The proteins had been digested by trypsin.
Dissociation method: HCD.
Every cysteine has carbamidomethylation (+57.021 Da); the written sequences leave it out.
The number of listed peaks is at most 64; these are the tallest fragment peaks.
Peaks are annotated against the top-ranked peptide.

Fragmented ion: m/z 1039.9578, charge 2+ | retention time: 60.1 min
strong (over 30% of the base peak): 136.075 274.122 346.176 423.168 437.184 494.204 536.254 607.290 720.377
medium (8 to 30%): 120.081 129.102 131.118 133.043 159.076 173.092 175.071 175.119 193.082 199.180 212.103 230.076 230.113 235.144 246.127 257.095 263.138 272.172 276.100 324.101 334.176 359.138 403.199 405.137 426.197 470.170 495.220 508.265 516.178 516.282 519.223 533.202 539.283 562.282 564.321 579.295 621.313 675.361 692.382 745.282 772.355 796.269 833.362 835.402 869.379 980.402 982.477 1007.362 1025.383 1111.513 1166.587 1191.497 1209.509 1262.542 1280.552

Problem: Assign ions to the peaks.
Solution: 193.082 is y2, 274.122 is b2, 437.184 is b3, 536.254 is b4, 607.290 is b5, 720.377 is b6, 835.402 is b7, 982.477 is b8, 1111.513 is b9, 175.071 is y2-18, 246.127 is a2, 579.295 is a5, 692.382 is a6, 159.076 is internal-AS, 173.092 is internal-TA, 212.103 is internal-QT-18, 230.113 is internal-QT, 235.144 is internal-YV-28, 263.138 is internal-YV, 276.100 is internal-M(ox)Q, 324.101 is internal-CY, 334.176 is internal-YVA, 423.168 is internal-CYV, 494.204 is internal-CYVA, 533.202 is internal-QEM(ox)Q, 120.081 is immonium F, 133.043 is immonium C(cam), 136.075 is immonium Y

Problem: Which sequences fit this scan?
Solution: LCYVALDFEQEM(ox)QTAASS
Match confidence: 99%
Close rivals: none